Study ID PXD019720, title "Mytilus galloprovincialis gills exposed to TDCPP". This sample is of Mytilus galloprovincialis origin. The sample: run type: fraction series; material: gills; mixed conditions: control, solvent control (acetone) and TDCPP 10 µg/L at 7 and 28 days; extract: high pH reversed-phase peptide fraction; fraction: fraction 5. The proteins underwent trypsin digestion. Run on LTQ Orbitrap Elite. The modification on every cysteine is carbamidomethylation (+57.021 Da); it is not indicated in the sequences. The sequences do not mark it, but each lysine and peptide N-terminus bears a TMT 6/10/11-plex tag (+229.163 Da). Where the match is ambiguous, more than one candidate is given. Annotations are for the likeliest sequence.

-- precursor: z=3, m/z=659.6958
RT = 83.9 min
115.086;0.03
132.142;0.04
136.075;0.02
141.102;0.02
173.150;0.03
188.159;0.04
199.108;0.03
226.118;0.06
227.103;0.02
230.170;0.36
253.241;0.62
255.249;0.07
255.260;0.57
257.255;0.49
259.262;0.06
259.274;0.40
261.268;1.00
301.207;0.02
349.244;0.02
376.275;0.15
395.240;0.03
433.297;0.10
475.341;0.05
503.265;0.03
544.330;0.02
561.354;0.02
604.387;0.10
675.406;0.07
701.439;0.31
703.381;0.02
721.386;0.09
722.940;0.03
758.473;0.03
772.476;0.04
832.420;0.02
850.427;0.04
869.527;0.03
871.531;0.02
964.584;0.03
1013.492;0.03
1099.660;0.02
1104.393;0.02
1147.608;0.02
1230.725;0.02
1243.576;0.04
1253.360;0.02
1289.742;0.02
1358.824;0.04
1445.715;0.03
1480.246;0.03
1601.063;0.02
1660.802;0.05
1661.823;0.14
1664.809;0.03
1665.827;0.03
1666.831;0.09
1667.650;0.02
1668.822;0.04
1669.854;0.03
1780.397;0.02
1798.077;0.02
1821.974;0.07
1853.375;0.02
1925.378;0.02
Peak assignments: imm. Y at 136.075, intact tag at 230.170, a1 at 349.244, y1 at 376.275, y2 at 433.297, y3-NH3 at 544.330, y3 at 561.354, y4 at 721.386, y5-H2O at 832.420, y5 at 850.427, b4 at 964.584, y6 at 1013.492, y8 at 1243.576
ID: FKTEYECQGK (prob. 90%)
Theoretical neutral mass: 1976.0646 Da
Precursor error: +0.5 ppm
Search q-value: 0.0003
Protein match: Galectin (MGAL_10B059578, A0A8B6BXH8)
Residues: 117-126
Taxon: Mytilus galloprovincialis
Observed mass: 1976.066 Da